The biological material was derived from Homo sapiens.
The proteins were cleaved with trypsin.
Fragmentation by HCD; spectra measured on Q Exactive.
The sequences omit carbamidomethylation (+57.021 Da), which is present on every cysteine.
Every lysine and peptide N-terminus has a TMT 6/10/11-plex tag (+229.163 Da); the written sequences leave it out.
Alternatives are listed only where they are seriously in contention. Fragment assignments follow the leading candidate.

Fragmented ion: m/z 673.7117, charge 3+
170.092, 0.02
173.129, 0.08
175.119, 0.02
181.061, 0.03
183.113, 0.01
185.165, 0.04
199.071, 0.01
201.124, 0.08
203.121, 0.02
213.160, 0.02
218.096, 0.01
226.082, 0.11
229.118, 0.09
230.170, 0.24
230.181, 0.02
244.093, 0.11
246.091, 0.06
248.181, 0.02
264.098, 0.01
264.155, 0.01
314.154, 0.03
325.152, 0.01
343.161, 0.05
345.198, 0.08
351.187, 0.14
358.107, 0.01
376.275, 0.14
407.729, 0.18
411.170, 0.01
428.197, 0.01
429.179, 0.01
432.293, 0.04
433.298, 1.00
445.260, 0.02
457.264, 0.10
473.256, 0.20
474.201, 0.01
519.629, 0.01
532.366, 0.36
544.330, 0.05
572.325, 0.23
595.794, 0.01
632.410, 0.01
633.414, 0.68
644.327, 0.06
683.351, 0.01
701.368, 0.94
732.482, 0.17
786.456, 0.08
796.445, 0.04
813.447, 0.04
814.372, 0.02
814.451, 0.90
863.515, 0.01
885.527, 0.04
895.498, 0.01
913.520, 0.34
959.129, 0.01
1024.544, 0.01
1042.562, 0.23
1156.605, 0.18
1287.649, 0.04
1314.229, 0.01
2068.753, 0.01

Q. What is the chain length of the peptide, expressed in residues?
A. It contains 14 residues.

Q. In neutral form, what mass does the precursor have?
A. 2018.113 Da = 3 × (m/z − 1.00728).

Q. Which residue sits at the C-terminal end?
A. It is lysine (K).

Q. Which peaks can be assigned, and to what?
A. 376.275 [y1 +K], 433.298 [y2 +G], 532.366 [y3 +V], 633.414 [y4 +T], 732.482 [y5 +V], 863.515 [y6 +M], 345.198 [b1 +D], 473.256 [b2 +Q], 572.325 [b3 +V], 701.368 [b4 +E], 814.451 [b5 +L], 913.520 [b6 +V], 1042.562 [b7 +E], 1156.605 [b8 +N], 1287.649 [b9 +M], 683.351 [b4-H2O], 796.445 [b5-H2O], 1024.544 [b7-H2O], 445.260 [a2], 544.330 [a3], 786.456 [a5], 885.527 [a6], 173.129 [VT-CO internal], 183.113 [VT-H2O internal], 185.165 [LV-CO internal], 201.124 [VT internal], 213.160 [LV internal], 218.096 [NM-CO internal], 226.082 [EN-H2O internal], 229.118 [VE internal], 244.093 [EN internal], 246.091 [NM internal], 325.152 [VEN-H2O internal], 343.161 [VEN internal], 474.201 [VENM internal], 230.170 [cleaved tag]

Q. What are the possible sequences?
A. DQVELVENMVTVGK, probability 0.99

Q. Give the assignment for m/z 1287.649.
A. The ion b9 gives the peak at m/z 1287.649; it corresponds to the first 9 residues (DQVELVENM), charge 1+.

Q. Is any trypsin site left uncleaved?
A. None were missed.

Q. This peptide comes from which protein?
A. Adenosine 5'-monophosphoramidase HINT3 (HINT3, Q9NQE9), residues 102 to 115.